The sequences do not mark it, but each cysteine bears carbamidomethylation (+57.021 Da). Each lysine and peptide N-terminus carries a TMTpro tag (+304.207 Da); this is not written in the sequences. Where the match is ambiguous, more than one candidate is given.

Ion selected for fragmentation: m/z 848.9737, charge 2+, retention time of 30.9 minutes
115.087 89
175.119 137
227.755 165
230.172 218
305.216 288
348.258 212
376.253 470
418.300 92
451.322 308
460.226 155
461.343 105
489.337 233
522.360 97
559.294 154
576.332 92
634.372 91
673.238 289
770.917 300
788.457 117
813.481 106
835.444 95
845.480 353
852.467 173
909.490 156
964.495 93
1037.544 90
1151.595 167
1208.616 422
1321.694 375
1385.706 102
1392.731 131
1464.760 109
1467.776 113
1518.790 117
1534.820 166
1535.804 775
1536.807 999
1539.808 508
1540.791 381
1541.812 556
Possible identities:
#1 ALGGGGAGPPVVGGGGGR 99%
Mods: only the fixed ones
Molecular formula: C66[13C]7H122N22[15N]2O22
Precursor mass error: -0.7 ppm
Bonds covered: 9 of 17
Organism: Homo sapiens
Precursor neutral mass: 1695.933 Da
Peptide ends: one end was not made by the enzyme
Ion assignments:
  175.119 y1
  305.216 intact tag
  348.258 a1
  376.253 b1
  460.226 y6
  461.343 a2
  489.337 b2
  559.294 y7
  788.457 b7
  835.444 y10-NH3
  845.480 b8
  852.467 y10
  909.490 y11
  1037.544 y13
  1151.595 y15
  1208.616 y16
  1321.694 y17

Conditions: Derived from Homo sapiens. Conditions of this sample: material: cells. Proteolytic enzyme: trypsin. Ion dissociation was performed by HCD.